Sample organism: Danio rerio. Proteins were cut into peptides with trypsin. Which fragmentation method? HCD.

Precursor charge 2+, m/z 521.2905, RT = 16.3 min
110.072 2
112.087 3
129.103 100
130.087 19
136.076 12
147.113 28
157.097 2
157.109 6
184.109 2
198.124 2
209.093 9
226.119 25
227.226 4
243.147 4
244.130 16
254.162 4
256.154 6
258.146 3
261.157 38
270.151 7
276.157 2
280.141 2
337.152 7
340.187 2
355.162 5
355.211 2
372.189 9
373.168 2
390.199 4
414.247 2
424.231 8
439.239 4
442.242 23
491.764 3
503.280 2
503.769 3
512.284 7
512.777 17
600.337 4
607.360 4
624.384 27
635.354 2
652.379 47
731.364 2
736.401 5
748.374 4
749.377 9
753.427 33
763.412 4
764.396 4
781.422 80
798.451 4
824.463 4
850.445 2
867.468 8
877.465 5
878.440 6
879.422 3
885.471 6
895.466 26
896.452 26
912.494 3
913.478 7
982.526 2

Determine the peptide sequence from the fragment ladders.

The precursor is at m/z 521.2905, its charge is 2+, and its neutral mass is 1040.566 Da.

From the C-terminus, the y series, with water plus one proton (19.018) as its origin:
y1 147.113: +128.095 = K
y2 261.157: +114.044 = N
y3 390.199: +129.042 = E
y4 503.280: +113.081 = L/I
y5 600.337: +97.057 = P
y ion 885.471: +285.134 = perhaps E + R, or V + W (order unknown)
From the last y ion up to MH+: 156.10 = R

Stepping through the b ions from the N-terminus, beginning from a proton (1.007):
b2 254.162: +253.155 = perhaps P + R (order unknown)
b3 355.211: +101.049 = T
b4 442.242: +87.031 = S
b6 652.379: +210.137 = perhaps L/I + P (order unknown)
b7 781.422: +129.043 = E
b8 895.466: +114.044 = N
Step from the final b ion to the whole peptide (MH+ - H2O): 128.10 = K

From b 254.162, y 885.471 and the neutral mass: 97.05 = P

RPTSPLENK matches; calculated mass 1040.561 Da. Telling L from I takes more than these masses.

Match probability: 0.99
Fragment assignments: 112.087 imm R-NH3, 129.103 y1-H2O, 130.087 y1-NH3, 147.113 y1, 243.147 y2-H2O, 244.130 y2-NH3, 254.162 b2, 261.157 y2, 270.151 b5++, 340.187 int. PLE, 355.211 b3, 372.189 y3-H2O, 390.199 y3, 414.247 a4, 424.231 b4-H2O, 442.242 b4, 503.280 y4, 512.284 parent-H2O++, 512.777 parent-NH3++, 600.337 y5, 624.384 a6, 635.354 b6-NH3, 652.379 b6, 753.427 a7, 763.412 b7-H2O, 764.396 b7-NH3, 781.422 b7, 867.468 a8, 878.440 b8-NH3, 885.471 y8, 895.466 b8